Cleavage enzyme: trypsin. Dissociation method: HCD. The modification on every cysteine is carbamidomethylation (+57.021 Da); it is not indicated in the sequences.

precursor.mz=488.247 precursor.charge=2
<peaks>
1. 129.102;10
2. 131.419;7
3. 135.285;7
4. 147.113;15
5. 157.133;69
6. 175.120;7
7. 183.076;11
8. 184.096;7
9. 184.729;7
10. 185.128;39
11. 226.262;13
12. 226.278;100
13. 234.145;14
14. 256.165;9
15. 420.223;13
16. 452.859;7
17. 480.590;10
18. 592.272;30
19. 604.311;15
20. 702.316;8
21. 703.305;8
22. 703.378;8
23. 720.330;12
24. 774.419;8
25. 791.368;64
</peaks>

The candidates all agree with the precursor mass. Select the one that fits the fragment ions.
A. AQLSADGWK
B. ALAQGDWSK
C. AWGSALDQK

B, which is ALAQGDWSK. The number of matched b and y ions is 1 for A, 8 for B and 1 for C.

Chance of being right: 0.99
Fragment assignments: y1-H2O at 129.102, y1 at 147.113, a2 at 157.133, b2 at 185.128, y2 at 234.145, b3 at 256.165, y3 at 420.223, y5 at 592.272, y6-H2O at 702.316, y6-NH3 at 703.305, y6 at 720.330, y7 at 791.368